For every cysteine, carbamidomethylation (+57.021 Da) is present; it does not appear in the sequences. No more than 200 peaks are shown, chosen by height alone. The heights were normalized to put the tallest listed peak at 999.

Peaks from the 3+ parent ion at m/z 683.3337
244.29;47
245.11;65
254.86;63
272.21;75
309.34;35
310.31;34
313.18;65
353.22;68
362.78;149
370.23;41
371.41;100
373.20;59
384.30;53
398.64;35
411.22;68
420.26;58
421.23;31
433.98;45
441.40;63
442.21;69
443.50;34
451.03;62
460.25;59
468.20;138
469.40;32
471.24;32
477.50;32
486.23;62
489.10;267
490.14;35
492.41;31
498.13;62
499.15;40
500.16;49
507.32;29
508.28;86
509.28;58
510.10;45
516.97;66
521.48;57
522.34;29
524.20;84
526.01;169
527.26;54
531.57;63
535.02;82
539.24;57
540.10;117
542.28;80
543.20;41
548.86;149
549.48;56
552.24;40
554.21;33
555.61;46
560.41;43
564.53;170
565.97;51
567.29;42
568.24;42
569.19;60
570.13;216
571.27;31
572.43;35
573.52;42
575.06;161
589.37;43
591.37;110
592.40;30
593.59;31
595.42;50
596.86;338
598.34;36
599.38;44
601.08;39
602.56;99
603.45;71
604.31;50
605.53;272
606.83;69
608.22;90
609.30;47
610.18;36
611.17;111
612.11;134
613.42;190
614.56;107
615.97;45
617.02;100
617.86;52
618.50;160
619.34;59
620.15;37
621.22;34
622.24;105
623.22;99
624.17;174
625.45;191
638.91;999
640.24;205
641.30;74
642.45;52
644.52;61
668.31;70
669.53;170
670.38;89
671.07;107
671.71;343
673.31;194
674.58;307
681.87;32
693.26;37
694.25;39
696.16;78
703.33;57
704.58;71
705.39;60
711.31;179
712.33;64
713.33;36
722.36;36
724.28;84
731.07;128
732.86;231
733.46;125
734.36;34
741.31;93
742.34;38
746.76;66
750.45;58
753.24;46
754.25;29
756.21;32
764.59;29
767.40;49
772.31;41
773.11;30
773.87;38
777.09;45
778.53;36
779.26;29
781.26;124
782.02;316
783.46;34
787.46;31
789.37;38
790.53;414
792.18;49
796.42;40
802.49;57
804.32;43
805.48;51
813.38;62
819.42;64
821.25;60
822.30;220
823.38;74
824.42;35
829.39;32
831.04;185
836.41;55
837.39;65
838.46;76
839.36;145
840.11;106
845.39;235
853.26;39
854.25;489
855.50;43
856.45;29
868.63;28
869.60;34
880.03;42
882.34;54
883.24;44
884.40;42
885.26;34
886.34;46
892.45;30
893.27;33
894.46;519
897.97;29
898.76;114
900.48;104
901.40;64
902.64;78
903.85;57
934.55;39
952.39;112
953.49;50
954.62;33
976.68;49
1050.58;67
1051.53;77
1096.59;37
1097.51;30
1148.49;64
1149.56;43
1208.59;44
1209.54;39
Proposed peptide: PM[+15.9949]QSKPQSPVIQATAGS[+79.9663]PK - very strong, 98%
Chemical formula: C84H143N24O31PS
Explained intensity: 26%
Backbone bonds with an ion: 13 of 18
Source protein: Brefeldin A-inhibited guanine nucleotide-exchange protein 2 (Arfgef2, A2A5R2)
Location: 211-229
Assignments:
ion	m/z
b_2	245.11
y_3-98	313.18
y_4-98	370.23
y_8-98(2+)	371.41
b_3	373.20
b_4	460.25
y_4	468.20
y_4 iso1	469.40
y_11-98(2+) or y_10(2+)	526.01
y_5	539.24
y_6-98	542.28
b_10(2+)	548.86
y_11(2+)	575.06
b_11(2+)	605.53
y_7-98	613.42
y_12(2+)	618.50
y_6-18	622.24
y_6	640.24
y_6 iso1	641.30
b_12(2+)	669.53
y_7	711.31
y_7 iso1	712.33
y_14(2+)	731.07
y_8-98	741.31
y_8-98 iso1	742.34
b_15-18(2+)	782.02
b_7	813.38
y_8-17	822.30
y_8-17 iso1	823.38
y_8	839.36
b_17-98(2+)	854.25
b_8	900.48
b_8 iso1	901.40
y_9	952.39
y_10	1051.53
b_10	1096.59
b_10 iso1	1097.51

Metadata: Sample species: Mus musculus. Recorded for this sample: strain: JAWS II; extract: TiO2 phosphopeptide enrichment. Measurements were performed with LTQ Orbitrap Elite as the instrument. Expect fragment mass errors of up to 0.5 m/z.